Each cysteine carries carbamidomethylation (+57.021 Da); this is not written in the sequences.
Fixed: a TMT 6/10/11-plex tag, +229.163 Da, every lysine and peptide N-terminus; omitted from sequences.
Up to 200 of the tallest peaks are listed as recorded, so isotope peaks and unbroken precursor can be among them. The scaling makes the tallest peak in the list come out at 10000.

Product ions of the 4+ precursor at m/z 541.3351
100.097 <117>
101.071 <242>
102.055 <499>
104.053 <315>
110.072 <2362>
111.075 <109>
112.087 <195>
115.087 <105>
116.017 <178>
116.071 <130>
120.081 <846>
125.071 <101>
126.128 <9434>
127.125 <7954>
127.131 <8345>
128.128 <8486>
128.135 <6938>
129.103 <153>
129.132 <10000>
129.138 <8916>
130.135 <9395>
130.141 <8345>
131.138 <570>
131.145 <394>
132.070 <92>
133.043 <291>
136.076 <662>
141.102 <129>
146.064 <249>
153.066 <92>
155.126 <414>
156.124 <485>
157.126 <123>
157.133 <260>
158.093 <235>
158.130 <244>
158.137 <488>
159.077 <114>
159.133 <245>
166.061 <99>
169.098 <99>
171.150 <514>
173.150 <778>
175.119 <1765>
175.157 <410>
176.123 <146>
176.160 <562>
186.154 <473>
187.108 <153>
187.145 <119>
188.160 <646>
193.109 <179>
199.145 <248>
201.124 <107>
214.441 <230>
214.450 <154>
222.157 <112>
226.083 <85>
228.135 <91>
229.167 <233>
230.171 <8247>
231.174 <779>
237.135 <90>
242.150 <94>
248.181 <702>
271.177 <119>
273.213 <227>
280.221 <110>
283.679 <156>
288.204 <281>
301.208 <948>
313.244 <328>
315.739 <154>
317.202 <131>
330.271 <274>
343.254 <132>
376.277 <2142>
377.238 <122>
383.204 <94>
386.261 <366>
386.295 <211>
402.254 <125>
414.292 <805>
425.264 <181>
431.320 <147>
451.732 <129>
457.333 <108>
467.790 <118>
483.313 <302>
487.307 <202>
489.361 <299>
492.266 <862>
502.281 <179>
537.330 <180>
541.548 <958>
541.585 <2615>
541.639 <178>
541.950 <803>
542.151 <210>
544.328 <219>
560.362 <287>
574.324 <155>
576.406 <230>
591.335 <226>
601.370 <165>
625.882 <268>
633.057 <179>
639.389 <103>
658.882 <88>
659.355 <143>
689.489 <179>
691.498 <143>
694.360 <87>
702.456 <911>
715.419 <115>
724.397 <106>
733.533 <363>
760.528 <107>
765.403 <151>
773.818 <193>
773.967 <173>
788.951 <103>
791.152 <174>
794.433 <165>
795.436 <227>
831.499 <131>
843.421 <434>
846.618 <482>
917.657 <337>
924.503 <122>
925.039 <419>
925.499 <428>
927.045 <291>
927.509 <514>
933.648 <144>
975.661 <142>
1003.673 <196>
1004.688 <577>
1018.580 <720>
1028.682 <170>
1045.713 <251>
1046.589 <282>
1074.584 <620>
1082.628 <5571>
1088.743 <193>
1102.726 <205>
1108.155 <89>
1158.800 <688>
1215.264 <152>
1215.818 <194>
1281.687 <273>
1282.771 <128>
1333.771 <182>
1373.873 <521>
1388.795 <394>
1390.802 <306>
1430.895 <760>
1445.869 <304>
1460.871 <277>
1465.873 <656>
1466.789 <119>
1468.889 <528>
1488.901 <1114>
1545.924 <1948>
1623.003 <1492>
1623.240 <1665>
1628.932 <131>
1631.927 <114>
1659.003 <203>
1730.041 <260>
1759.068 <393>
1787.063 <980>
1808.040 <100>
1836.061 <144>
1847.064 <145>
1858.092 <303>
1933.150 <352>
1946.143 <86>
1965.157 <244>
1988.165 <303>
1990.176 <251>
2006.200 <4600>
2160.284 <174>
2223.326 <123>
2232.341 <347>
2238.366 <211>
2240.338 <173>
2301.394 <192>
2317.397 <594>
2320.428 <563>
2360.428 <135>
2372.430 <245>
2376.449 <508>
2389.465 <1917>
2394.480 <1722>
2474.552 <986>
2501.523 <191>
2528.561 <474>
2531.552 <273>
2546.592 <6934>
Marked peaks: 376.277 [y_1 +K] | 489.361 [y_2 +L] | 846.618 [y_3 +K] | 975.661 [y_4 +E] | 1088.743 [y_5 +I] | 1460.871 [y_8 +ENE] | 702.456 [b_2 +KD] | 831.499 [b_3 +E] | 1074.584 [b_5 +NE] | 1787.063 [b_9] | 1046.589 [a_5] | 1759.068 [a_9] | 102.055 [immonium E] | 230.171 [intact tag] | 126.128 [reporter ion] | 127.125 [reporter ion] | 127.131 [reporter ion] | 128.128 [reporter ion] | 128.135 [reporter ion] | 129.132 [reporter ion] | 129.138 [reporter ion] | 130.135 [reporter ion] | 130.141 [reporter ion] | 131.138 [reporter ion] | 131.145 [reporter ion] | 231.174 [intact tag M+1]
First choice: KDENEIEKLK
How sure: fairly confident
Next best: none found
Modifications: only the fixed ones
Chemical formula: C85[13C]16H172N18[15N]4O28
Precursor error: -0.8 ppm
Backbone bonds with an ion: 7 of 9
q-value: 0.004
From protein: Structural maintenance of chromosomes protein 1A (SMC1A, Q14683)
Protein's organism: Homo sapiens
Order taken from the database: K1-D2, N4-E5

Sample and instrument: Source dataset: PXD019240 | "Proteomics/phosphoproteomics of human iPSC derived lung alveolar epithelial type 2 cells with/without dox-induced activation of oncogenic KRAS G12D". Source organism: Homo sapiens. The peptides come from proteins digested with trypsin. Spectra from Q Exactive HF-X. Note that fragments of known charge are reported as if singly charged.